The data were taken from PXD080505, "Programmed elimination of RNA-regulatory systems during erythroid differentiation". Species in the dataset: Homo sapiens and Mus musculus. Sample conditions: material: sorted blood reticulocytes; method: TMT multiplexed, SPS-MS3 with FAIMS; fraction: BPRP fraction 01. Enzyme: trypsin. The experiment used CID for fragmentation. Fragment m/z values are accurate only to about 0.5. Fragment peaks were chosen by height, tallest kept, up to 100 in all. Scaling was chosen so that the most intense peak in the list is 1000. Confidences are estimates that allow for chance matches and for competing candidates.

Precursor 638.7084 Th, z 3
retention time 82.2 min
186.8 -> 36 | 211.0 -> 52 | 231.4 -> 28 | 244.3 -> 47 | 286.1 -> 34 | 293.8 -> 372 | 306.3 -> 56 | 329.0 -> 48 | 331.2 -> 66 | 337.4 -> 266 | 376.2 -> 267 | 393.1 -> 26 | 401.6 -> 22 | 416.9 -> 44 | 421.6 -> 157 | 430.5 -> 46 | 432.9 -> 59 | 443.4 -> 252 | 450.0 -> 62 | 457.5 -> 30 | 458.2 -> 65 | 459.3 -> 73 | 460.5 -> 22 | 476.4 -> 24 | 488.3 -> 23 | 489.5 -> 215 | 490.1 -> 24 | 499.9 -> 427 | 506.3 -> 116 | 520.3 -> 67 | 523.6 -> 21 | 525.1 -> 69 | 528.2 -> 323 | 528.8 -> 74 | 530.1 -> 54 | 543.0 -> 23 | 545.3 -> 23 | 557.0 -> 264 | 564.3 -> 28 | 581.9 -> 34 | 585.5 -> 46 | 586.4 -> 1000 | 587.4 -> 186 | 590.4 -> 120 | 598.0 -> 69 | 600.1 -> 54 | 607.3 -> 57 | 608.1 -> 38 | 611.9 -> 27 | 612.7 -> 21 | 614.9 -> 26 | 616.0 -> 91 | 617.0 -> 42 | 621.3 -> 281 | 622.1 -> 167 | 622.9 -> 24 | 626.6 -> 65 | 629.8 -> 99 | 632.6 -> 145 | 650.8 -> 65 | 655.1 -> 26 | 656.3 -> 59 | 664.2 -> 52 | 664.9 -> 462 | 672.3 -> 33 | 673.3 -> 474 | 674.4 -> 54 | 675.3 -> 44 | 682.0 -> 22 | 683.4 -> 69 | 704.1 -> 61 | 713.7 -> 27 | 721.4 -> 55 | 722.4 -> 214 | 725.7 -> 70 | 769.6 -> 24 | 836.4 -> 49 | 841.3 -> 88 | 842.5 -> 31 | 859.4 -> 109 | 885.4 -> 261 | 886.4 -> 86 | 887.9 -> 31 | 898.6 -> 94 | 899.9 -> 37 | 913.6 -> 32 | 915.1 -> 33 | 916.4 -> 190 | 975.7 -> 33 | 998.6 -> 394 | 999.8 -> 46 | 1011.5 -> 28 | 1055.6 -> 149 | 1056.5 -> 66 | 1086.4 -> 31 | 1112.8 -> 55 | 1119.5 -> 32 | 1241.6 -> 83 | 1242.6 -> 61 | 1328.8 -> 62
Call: (+229.16)-VFFVYIGGESPLK(+229.16)
Estimated probability: 99%
Modifications: a TMT 6/10/11-plex tag on the N-terminus and a TMT 6/10/11-plex tag on K13 | Theoretical neutral mass: 1913.1068 Da | Backbone bonds with an ion: 9 of 12 | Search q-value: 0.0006 | Stretches of unproven order: V1-F2, F3-V4, P11-L12
Labelled peaks:
586.4: y3
673.3: y4
664.9: b10^2+
499.9: b6^2+
998.6: b6
293.8: y3^2+
528.2: b7^2+
621.3: b9^2+
376.2: y1
337.4: y4^2+
557.0: b8^2+
885.4: b5
443.4: b5^2+
722.4: b4
916.4: y7
587.4: y3 13C
1055.6: b7
632.6: precursor-18^3+
506.3: y8-18^2+
859.4: y6
886.4: b5 13C
1241.6: b9
1056.5: b7 13C
458.2: b2-18
1242.6: b9 13C
674.4: y4 13C
999.8: b6 13C
476.4: b2